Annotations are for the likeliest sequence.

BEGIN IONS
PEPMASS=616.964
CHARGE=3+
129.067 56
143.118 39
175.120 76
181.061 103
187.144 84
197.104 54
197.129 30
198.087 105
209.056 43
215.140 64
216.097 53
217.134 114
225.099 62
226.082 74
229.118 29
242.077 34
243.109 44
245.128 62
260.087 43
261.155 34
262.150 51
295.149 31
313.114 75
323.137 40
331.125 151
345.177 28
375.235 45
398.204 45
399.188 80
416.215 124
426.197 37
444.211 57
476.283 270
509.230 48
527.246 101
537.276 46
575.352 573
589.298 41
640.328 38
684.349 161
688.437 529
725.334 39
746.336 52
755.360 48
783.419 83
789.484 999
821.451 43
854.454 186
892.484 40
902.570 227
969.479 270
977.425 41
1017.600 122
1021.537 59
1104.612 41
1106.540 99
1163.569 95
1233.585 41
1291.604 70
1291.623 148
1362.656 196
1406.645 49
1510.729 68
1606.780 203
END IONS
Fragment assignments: 175.120 -> y1; 537.276 -> y4; 684.349 -> y5; 783.419 -> y6; 854.454 -> y7; 969.479 -> y8; 1106.540 -> y9; 1163.569 -> y10; 1291.623 -> y12; 1362.656 -> y13; 755.360 -> y14^2+; 1606.780 -> y15; 243.109 -> b2; 225.099 -> b2-H2O; 226.082 -> b2-NH3; 323.137 -> b3-NH3; 725.334 -> b8-H2O; 977.425 -> b10-H2O
Possible identities:
#1 QNPFAGAGHDAVFNTFR [confident]
Modifications: none
Formula: C83H117N25O24
Calculated monoisotopic mass: 1847.8703 Da
Share of listed intensity explained: 27%
Backbone bonds with an ion: 12 of 16
Protein: Cytochrome b-c1 complex subunit 8 (BJF96_g2642, A0A2J8FS22)
Protein positions: 46-62
Order not fixed by the main ion series: Q1-N2, G6-A7, N14-F16

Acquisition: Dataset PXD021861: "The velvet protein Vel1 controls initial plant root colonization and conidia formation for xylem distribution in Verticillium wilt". Sample: Verticillium dahliae JR2. Sample conditions: strain: JR2; material: mycelium; medium: potato dextrose medium; time: 72 h growth; extract: GFP-Trap affinity pull-down. The protein sample was treated with trypsin for digestion. Measured on Q Exactive HF. The peak lists were processed by MaxQuant, which moves fragments of known charge to their 1+ m/z.